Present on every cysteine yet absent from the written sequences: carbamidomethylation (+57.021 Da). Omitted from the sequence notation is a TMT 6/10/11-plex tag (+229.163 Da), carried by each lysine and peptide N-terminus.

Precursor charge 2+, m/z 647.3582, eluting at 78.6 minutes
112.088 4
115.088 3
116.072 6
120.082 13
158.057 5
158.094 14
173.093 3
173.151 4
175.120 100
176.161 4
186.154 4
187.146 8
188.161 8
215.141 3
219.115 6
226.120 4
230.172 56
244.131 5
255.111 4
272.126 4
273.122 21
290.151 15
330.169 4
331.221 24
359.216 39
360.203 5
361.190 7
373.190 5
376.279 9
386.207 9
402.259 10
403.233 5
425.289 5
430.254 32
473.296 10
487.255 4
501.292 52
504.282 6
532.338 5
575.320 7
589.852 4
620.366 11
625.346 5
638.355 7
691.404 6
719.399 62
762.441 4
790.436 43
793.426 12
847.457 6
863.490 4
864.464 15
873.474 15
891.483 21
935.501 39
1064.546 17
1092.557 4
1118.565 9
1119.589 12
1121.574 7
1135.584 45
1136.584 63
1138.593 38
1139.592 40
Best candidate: EAAFAATLDR
Reliability: firm
Other contenders: -
Chemical formula: C54[13C]4H93N14[15N]O18 | Theoretical neutral mass: 1292.6928 Da | Precursor error: +7.0 ppm | Cleavages seen: 8 of 9 | From protein: HD superfamily metal-dependent phosphohydrolase (Dhaf_3216, B8G1I3) | Neutral mass: 1292.702 Da
Assignments: {"imm(R-NH3)": 112.088, "imm(F)": 120.082, "y1-NH3": 158.094, "int(AT)": 173.093, "y1": 175.120, "int(TL-CO)": 187.146, "int(TL)": 215.141, "int(AF)": 219.115, "int(AAT-H2O)": 226.120, "tag ion": 230.172, "int(AAT)": 244.131, "y2-NH3": 273.122, "y2": 290.151, "int(TLD)": 330.169, "a1": 331.221, "b1": 359.216, "int(AAFA)": 361.190, "y3-NH3": 386.207, "a2": 402.259, "y3": 403.233, "b2": 430.254, "a3": 473.296, "y4-NH3": 487.255, "b3": 501.292, "y4": 504.282, "y5": 575.320, "p-H2O++": 638.355, "a5": 691.404, "b5": 719.399, "a6": 762.441, "b6": 790.436, "y7": 793.426, "a7": 863.490, "y8": 864.464, "b7-H2O": 873.474, "b7": 891.483, "y9": 935.501, "b9": 1119.589}

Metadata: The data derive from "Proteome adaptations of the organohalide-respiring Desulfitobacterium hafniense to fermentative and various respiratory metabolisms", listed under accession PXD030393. The specimen is from Desulfitobacterium hafniense DCB-2. Recorded for this sample: strain: DCB-2; material: cells; extract: OFF-Gel peptide fraction; fraction: 01. The protease used was trypsin. Instrument: Orbitrap Fusion Lumos, HCD.